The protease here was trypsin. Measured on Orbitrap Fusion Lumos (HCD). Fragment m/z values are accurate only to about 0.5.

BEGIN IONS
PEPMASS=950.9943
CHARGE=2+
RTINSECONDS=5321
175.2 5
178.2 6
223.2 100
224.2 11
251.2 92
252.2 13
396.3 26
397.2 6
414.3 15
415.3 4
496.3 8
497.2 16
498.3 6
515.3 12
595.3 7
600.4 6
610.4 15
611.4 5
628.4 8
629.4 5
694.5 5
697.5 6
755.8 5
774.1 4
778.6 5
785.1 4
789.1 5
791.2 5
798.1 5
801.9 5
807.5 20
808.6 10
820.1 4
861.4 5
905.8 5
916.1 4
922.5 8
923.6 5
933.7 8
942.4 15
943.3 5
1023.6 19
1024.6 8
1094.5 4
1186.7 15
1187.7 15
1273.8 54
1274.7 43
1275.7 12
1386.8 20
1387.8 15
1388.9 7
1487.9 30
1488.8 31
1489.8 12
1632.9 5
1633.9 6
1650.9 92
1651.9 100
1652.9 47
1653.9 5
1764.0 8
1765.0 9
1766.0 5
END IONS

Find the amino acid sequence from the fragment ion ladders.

The precursor ion (m/z 950.9943, charge 2+) has a neutral mass of 1899.974 Da.

The y series goes from the C-terminus, and its starting value is water plus a proton (19.018):
y1 175.2: +156.2 = R
y(n) 496.3: +321.1 = a gap (residues unknown)
y(n) 595.3: +99.0 = V
y(n) 694.5: +99.2 = V
y(n) 807.5: +113.0 = L/I
y(n) 922.5: +115.0 = D
y(n) 1023.6: +101.1 = T
y(n) 1186.7: +163.1 = Y
y(n) 1273.8: +87.1 = S
y(n) 1386.8: +113.0 = L/I
y(n) 1487.9: +101.1 = T
y(n) 1650.9: +163.0 = Y
y(n) 1764.0: +113.1 = L/I
Taking the last y ion from MH+ leaves 137.0 = H

From a start of one proton (1.007), the b ions read from the N-terminal end:
b2 251.2: +250.2 = a gap, perhaps C + F, or C + M(+15.99), or H + L/I, or S + Y
b3 414.3: +163.1 = Y
b4 515.3: +101.0 = T
b5 628.4: +113.1 = L/I
b(n) 1094.5: +466.1 = a gap (residues unknown)

That gives HLYTLSYTDLVV[321.1]R; these steps do not settle the rest. L = Leu or Ile.

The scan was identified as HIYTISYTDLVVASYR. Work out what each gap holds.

- ASY: calculated 321.132, observed 321.1
Whole peptide: calculated 1899.973 Da, measured 1899.974.

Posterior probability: 0.99
Fragment assignments: 175.2 is y1 | 223.2 is a2 | 251.2 is b2 | 396.3 is b3-H2O | 414.3 is b3 | 415.3 is b3 iso1 | 496.3 is y4 | 497.2 is b4-H2O | 515.3 is b4 | 595.3 is y5 | 600.4 is a5 | 610.4 is b5-H2O | 628.4 is b5 | 694.5 is y6 | 697.5 is b6-H2O | 807.5 is y7 | 808.6 is y7 iso1 | 922.5 is y8 | 923.6 is y8 iso1 | 1023.6 is y9 | 1024.6 is y9 iso1 | 1094.5 is b9 | 1186.7 is y10 | 1273.8 is y11 | 1274.7 is y11 iso1 | 1386.8 is y12 | 1487.9 is y13 | 1488.8 is y13 iso1 | 1632.9 is y14-H2O | 1633.9 is y14-NH3 | 1650.9 is y14 | 1651.9 is y14 iso1 | 1764.0 is y15 | 1765.0 is y15 iso1